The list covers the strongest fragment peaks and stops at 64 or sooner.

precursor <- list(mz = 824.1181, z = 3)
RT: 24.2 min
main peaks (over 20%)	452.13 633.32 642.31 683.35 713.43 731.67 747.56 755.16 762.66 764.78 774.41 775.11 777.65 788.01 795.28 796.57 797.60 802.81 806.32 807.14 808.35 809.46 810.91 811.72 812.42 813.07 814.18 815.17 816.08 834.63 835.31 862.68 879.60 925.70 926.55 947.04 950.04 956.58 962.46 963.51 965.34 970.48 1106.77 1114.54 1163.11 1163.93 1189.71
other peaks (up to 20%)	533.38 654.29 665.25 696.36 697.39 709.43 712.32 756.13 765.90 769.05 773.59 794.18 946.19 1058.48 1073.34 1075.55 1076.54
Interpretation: QLDSVAVIVNSGVILQSDVDSALK
Estimated probability: 0.90
Next best: none
Molecular formula: C107H184N28O38 | Precursor mass error: -0.1 ppm | Intensity explained: 23% | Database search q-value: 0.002 | From protein: Chaperone SurA (surA, Q9KUS0) | Position in protein: 26-49 | Organism: Vibrio cholerae
Fragment matches:
1163.11 b23++
879.60 y17++
962.46 y9+
862.68 b17++
713.43 b7+
642.31 b13++
747.56 y7+
834.63 y8+
925.70 b9+
755.16 b15++
773.59 y15++
1075.55 y10+
696.36 b7-NH3+
533.38 y5+

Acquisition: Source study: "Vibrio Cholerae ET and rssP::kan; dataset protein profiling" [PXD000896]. Source species: Vibrio cholerae. Experimental condition: strain: N16961 (El Tor O1); material: culture supernatant; genotype: rssP::kan (rhombosortase VC1981 insertion mutant); medium: LB broth; fraction: gel segment 10. Enzymatic digestion was performed using trypsin. Analysis was carried out on LTQ Orbitrap Velos. Fragment masses are of low resolution, good to about 0.5 m/z.